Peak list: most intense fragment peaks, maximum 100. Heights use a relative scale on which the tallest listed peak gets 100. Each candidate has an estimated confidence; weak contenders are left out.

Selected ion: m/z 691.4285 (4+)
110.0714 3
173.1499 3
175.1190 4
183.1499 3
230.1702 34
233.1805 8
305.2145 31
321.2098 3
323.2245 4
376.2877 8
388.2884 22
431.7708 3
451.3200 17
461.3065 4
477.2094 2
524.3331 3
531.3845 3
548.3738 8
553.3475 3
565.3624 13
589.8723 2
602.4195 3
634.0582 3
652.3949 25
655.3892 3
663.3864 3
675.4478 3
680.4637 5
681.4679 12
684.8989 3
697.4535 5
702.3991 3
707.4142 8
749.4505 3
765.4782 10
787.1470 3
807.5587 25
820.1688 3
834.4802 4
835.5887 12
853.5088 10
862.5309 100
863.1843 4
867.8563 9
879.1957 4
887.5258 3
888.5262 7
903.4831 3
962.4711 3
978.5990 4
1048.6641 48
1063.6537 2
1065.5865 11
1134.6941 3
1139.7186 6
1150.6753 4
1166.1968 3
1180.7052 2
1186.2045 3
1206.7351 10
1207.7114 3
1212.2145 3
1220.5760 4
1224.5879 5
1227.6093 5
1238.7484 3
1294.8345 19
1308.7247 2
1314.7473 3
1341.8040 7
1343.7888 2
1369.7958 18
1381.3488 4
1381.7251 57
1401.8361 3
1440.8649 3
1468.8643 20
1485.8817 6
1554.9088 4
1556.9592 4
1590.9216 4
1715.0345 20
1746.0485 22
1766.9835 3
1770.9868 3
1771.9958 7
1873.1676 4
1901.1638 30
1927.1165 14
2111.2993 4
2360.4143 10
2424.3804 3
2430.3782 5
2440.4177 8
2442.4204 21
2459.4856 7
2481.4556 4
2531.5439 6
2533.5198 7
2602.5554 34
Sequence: [+304.2071]-VK[+304.2071]PDGTYVK[+304.2071]PLSNK[+304.2071]
ID confidence: firm, 99%
Mods: a TMTpro tag on the N-terminus, a TMTpro tag on K2, a TMTpro tag on K9 and a TMTpro tag on K14 | Monoisotopic mass: 2761.6848 Da | Mass error: +0.0 ppm | Intensity explained: 44%
Fragment ions: 862.53 y(5), 1048.66 b(4), 305.21 tag ion, 1901.16 b(9), 652.39 y(3), 1715.03 y(10), 1468.86 b(8), 1294.83 y(6), 1369.80 b(7), 451.32 y(1), 1927.12 y(12), 565.36 y(2), 1206.74 b(6), 765.48 y(4), 376.29 a(1), 1341.80 a(7), 697.45 y(7)^2, 2111.30 b(11), 1556.96 y(8), 1873.17 a(9), 431.77 y(5)^2, 553.35 b(5)^2, 1440.86 a(8), 787.15 y(13)^3

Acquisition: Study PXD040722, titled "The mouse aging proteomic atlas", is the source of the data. Source species: Mus musculus. Experimental condition: strain: C57BL/6J; genotype: wild type; mixed in run: ages 6, 15, 24 and 30 months. Enzymatic digestion was performed using trypsin. MS instrument: Orbitrap Fusion Lumos.